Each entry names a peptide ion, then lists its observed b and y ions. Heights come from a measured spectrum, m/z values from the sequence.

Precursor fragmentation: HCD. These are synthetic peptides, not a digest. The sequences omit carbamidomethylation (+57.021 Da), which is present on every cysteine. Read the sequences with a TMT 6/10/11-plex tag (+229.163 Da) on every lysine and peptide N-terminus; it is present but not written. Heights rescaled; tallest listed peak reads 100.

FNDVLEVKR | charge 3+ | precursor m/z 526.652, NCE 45
175.119	46	y1
266.692	2	y2^2
316.226	12	y3^2
377.239	15	b1
380.748	2	y4^2
437.290	4	y5^2
486.824	17	y6^2
491.282	20	b2
532.377	2	y2
544.337	2	y7^2
601.359	4	y8^2
606.308	100	b3
631.445	4	y3
702.419	4	b8^2
705.377	23	b4
760.488	4	y4
818.461	10	b5
873.572	6	y5
947.504	9	b6
972.640	3	y6
1046.572	3	b7
1087.667	2	y7
1201.710	3	y8

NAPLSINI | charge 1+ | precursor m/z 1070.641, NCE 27
246.145	3	y2
344.213	26	b1
415.250	100	b2
512.303	7	b3
625.387	49	b4
656.398	41	y6
712.419	59	b5
727.435	16	y7
825.503	79	b6
939.546	44	b7

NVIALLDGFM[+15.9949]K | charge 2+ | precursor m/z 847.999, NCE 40
344.213	100	b1
376.276	33	y1
443.282	100	b2
523.311	3	y2
556.366	77	b3
627.403	88	b4
670.380	1	y3
727.401	7	y4
740.487	50	b5
842.428	3	y5
853.571	18	b6
955.512	2	y6
968.598	31	b7
1025.619	12	b8
1068.596	2	y7
1139.633	2	y8
1172.688	5	b9

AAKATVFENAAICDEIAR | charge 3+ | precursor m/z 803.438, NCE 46
175.119	100	y1
246.156	19	y2
301.207	56	b1
359.240	36	y3
365.255	30	b3^2
372.244	38	b2
400.773	35	b4^2
451.297	99	b5^2
488.283	96	y4
500.831	65	b6^2
574.366	45	b7^2
603.310	14	y5
638.887	43	b8^2
695.908	44	b9^2
729.502	16	b3
731.427	21	b10^2
763.340	15	y6
766.945	5	b11^2
800.539	11	b4
876.424	9	y7
901.587	10	b5
947.461	8	y8
1000.656	3	b6
1018.499	9	y9
1132.542	8	y10
1261.584	3	y11
1408.653	5	y12

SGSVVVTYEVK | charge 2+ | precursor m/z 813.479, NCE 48
317.202	19	b1
374.224	21	b2
376.276	38	y1
461.256	100	b3
475.344	20	y2
560.324	88	b4
604.387	7	y3
659.393	54	b5
758.461	18	b6
767.450	5	y4
859.509	7	b7
868.498	4	y5
967.566	3	y6

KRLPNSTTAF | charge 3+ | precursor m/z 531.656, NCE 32
166.086	48	y1
237.123	17	y2
372.268	2	b2^2
428.810	1	b3^2
534.358	4	b5^2
577.874	7	b6^2
628.398	32	b7^2
678.922	100	b8^2
714.440	75	b9^2

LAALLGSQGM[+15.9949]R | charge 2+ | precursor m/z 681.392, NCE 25
175.119	39	y1
343.254	100	b1
379.176	5	y3
414.291	66	b2
485.328	56	b3
594.266	7	y5
598.413	63	b4
651.288	53	y6
711.497	80	b5
764.372	42	y7
768.518	23	b6
855.550	17	b7
877.456	29	y8
948.493	38	y9
983.609	23	b8
1019.530	66	y10
1040.630	12	b9
1187.666	19	b10

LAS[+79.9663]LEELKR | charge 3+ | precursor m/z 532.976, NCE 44
175.119	100	y1
266.692	6	y2^2
323.234	43	y3^2
343.254	61	b1
387.755	57	y4^2
414.291	41	b2
452.277	9	y5^2
508.819	19	y6^2
532.377	17	y2
645.461	4	y3
774.503	6	y4
903.546	6	y5

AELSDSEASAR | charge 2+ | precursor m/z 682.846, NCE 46
175.119	100	y1
246.156	14	y2
301.207	26	b1
333.188	9	y3
404.225	35	y4
430.250	55	b2
543.334	16	b3
620.300	59	y6
630.366	11	b4
735.327	7	y7
745.393	45	b5
822.359	8	y8
832.425	22	b6
935.443	9	y9
961.468	13	b7
1064.485	6	y10